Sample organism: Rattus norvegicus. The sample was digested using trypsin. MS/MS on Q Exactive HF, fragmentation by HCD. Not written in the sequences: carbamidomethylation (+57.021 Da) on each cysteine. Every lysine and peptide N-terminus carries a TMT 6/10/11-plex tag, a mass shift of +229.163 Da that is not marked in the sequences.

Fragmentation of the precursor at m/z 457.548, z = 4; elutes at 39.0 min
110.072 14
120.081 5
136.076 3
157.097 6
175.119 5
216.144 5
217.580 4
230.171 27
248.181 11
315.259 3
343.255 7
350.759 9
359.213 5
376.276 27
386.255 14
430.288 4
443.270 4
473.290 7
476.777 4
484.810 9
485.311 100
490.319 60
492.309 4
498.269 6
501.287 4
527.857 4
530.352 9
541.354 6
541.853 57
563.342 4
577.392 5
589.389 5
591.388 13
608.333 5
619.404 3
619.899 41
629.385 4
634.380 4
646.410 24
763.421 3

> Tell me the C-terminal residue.
Residue: lysine (K).

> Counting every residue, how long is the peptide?
11 residues long.

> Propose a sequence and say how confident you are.
LKPGDLVGVNK [near certain, 99%]

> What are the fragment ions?
157.10 VG internal | 230.17 intact tag | 315.26 a1 | 343.26 b1 | 350.76 b2^2 | 376.28 y1 | 473.29 y2-17 | 485.31 b5^2 | 490.32 y2 | 541.85 b6^2 | 589.39 y3 | 591.39 b7^2 | 619.90 b8^2 | 629.39 y4-17 | 646.41 y4
Likely also present: YVAAELGLDHPGK (4+, m/z 457.77): 530.35 y3 | 563.34 b3 | 634.38 b4 | 763.42 b5